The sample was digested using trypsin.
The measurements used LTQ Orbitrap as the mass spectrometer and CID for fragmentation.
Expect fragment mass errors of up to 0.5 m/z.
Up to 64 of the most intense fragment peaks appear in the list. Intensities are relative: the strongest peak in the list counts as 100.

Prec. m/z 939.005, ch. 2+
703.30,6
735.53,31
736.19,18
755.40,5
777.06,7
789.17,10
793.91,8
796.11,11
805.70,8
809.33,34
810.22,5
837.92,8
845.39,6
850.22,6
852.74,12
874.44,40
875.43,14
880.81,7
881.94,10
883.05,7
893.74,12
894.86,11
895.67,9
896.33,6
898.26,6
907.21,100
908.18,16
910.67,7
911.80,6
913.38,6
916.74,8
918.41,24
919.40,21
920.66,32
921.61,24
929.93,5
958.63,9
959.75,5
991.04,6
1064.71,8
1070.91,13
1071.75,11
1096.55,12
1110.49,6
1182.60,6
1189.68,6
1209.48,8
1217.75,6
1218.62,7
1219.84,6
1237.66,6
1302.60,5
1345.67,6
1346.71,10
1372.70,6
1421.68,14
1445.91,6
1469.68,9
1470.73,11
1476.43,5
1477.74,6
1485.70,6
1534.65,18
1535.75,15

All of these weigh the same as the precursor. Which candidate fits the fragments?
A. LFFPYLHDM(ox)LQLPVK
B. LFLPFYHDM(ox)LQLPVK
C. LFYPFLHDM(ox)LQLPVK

Final answer: A, LFFPYLHDM(ox)LQLPVK. Looking at matched b and y ions, we get 10 for A, 6 for B and 7 for C.

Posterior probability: 0.99
Ions assigned: y13^2 at 809.33, y12^2 at 735.53, b7 at 918.41, b12 at 1534.65, b12 iso1 at 1535.75, b11 at 1421.68, y9 at 1096.55, y12 at 1469.68, y10 at 1209.48, y11 at 1372.70, precursor-H2O^2 at 929.93